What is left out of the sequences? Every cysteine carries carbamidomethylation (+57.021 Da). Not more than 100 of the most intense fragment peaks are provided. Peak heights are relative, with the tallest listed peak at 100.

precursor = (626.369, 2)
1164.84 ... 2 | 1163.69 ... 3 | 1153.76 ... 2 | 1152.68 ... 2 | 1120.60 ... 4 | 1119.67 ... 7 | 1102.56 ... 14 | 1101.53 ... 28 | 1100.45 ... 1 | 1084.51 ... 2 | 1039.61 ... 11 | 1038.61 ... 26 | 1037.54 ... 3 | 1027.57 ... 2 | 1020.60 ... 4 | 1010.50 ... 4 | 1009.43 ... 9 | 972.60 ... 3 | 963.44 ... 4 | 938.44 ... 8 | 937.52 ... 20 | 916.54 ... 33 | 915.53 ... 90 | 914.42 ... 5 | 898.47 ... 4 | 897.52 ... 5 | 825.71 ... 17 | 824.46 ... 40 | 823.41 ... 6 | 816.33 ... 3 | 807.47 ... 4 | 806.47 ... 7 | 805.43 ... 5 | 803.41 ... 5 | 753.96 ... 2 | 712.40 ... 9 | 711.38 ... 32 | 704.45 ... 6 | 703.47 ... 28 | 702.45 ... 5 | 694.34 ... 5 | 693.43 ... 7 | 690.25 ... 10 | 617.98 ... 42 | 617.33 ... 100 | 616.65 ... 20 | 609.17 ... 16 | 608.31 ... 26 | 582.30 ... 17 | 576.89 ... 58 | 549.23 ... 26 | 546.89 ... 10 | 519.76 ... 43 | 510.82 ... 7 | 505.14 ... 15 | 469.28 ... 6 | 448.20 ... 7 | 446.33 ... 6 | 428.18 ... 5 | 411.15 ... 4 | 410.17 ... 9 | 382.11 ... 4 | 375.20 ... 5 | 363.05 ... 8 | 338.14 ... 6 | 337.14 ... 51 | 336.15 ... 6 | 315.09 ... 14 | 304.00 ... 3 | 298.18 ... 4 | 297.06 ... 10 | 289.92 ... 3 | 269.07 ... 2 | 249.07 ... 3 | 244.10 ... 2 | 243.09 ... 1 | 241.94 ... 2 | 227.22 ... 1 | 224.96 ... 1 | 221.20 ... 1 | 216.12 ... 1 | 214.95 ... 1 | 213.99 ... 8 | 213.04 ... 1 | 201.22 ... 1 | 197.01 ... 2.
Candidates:
1. VNTLIR[+6.0201]PDGEK[+4.0251]	99%
Elemental formula: C47[13C]6H88[2H]4N16O18
Calculated monoisotopic mass: 1250.7228 Da
Matched intensity: 68%
Backbone bonds with an ion: 9 of 10
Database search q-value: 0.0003
Source protein: Large ribosomal subunit protein uL23 (RPL23A, P62750)
Residues: 124-134
Organism: Homo sapiens
Neutral mass: 1250.723 Da
Annotated peaks: 337.14 (y3), 549.23 (y5), 711.38 (y6), 824.46 (y7), 937.52 (y8), 469.28 (y8^2+), 1038.61 (y9), 519.76 (y9^2+), 1152.68 (y10), 576.89 (y10^2+), 213.99 (b2), 315.09 (b3), 428.18 (b4), 703.47 (b6), 915.53 (b8), 972.60 (b9), 1101.53 (b10), 693.43 (y6-H2O), 806.47 (y7-H2O), 1020.60 (y9-H2O), 197.01 (b2-NH3), 297.06 (b3-H2O), 410.17 (b4-H2O), 897.52 (b8-H2O), 1084.51 (b10-NH3), 617.33 (prec-H2O^2+), 704.45 (b6 M+1), 712.40 (y6 M+1), 916.54 (b8 M+1), 938.44 (y8 M+1), 1039.61 (y9 M+1), 1102.56 (b10 M+1), 1153.76 (y10 M+1)

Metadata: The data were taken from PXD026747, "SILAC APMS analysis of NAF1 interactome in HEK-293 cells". Sample from Homo sapiens. Sample conditions: strain: Flp-In T-REx 293; material: cells; time: 3 h induction. Digestion protease: trypsin. The data come from LTQ Orbitrap Elite. Fragment masses are of low resolution, good to about 0.5 m/z.